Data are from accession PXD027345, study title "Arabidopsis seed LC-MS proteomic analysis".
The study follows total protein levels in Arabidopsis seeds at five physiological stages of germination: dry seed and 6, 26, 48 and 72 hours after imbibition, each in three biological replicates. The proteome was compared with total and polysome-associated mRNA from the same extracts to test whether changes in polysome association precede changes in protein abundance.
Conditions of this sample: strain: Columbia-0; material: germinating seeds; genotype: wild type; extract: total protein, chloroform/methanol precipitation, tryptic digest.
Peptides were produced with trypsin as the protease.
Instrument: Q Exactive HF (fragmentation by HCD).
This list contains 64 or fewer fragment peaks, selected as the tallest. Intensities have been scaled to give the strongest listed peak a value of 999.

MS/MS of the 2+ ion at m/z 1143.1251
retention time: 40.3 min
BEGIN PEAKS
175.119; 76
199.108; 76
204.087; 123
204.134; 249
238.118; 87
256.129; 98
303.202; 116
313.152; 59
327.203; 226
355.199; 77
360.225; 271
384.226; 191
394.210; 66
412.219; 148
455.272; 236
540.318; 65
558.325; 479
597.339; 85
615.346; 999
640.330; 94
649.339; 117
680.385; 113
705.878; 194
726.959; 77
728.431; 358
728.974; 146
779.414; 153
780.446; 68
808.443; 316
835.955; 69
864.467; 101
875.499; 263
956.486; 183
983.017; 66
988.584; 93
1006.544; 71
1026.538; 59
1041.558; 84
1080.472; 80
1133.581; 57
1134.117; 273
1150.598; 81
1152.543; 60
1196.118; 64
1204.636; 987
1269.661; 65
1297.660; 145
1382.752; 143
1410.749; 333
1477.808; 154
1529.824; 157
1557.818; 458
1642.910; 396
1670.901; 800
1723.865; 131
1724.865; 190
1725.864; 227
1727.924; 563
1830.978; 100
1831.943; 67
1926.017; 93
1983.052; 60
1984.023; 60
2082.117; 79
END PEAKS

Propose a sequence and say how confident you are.
  AGLGRPQQPTGSFLFLGPTGVGK - 99%

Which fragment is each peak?
m/z 615.346: y7
m/z 1670.901: b16
m/z 1727.924: b17
m/z 558.325: y6
m/z 1557.818: b15
m/z 1642.910: a16
m/z 728.431: y8
m/z 1410.749: b14
m/z 808.443: b8
m/z 1134.117: prec-H2O^2
m/z 360.225: y4
m/z 875.499: y9
m/z 204.134: y2
m/z 455.272: b5
m/z 705.878: b14^2
m/z 1529.824: a15
m/z 1477.808: y15
m/z 779.414: b15^2
m/z 412.219: int PTGVG
m/z 1297.660: b13
m/z 1382.752: a14
m/z 649.339: b13^2
m/z 303.202: y3
m/z 680.385: b7
m/z 864.467: b17^2
m/z 1830.978: y18
m/z 256.129: int PTG
m/z 640.330: b13-H2O^2
m/z 1926.017: b19
m/z 988.584: y10
m/z 238.118: int PTG-H2O
m/z 597.339: y7-H2O
m/z 1041.558: b21^2
m/z 1150.598: b12
m/z 2082.117: b21
m/z 355.199: int PTGV
m/z 199.108: int PT
m/z 1006.544: b10
m/z 835.955: b16^2
m/z 780.446: a8
m/z 983.017: b20-H2O^2
m/z 540.318: y6-H2O
m/z 1983.052: b20
m/z 313.152: int GPTG
m/z 1133.581: b12-NH3

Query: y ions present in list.
y2, y3, y4, y6, y7, y8, y9, y10, y15 and y18.

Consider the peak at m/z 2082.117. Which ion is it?
The peak at m/z 2082.117 is b21: the first 21 residues (AGLGRPQQPTGSFLFLGPTGV), charge 1+.